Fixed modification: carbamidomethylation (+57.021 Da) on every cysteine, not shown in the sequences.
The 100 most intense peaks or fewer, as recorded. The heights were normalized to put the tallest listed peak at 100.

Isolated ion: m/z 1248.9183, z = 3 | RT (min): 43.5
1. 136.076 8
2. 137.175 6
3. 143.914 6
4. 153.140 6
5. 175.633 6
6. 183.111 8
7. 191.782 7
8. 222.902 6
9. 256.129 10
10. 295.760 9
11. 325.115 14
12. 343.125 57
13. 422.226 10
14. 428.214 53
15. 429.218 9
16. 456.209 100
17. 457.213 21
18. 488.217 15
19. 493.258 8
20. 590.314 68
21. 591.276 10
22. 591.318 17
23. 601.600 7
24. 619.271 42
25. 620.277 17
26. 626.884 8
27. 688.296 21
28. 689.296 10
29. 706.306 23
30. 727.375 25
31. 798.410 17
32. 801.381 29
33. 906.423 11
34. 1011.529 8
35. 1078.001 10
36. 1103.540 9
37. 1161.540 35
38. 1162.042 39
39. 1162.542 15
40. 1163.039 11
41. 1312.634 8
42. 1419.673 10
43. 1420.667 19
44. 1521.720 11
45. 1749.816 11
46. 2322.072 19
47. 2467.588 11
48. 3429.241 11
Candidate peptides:
  [Gln->pyro-Glu]-QSSGLYSLSSMVTVPASTSETQTFTCNVAHPASSTK (confidence 90%)
Chemical formula: C158H250N42O59S2
Matched intensity: 82%
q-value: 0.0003
Residues the ladder does not order: Q1-G4, L8-S9, S10-V14, P15-E20, T21-T23, F24-C26, N27-V28, S33-K36
Matched peaks:
y4 422.226
y5 493.258
y6 590.314
y7 727.375
y8 798.410
y10 1011.529
y13 1419.673
y16 1749.816
y22 2322.072
y22²⁺ 1161.540
b4 343.125
b5 456.209
b6 619.271
b7 706.306
b9 906.423
b4-H2O 325.115
b7-H2O 688.296
b8-H2O 801.381
a5 428.214
a6 591.276
int PAS 256.129
imm. Y 136.076
a5 isotope 429.218
b5 isotope 457.213
y6 isotope 591.318
b6 isotope 620.277
b7-H2O isotope 689.296
y22²⁺ isotope 1162.042
y22²⁺ 2nd isotope 1162.542
y22²⁺ 3rd isotope 1163.039

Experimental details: enzyme=trypsin. Tandem mass spectra were obtained on Q Exactive.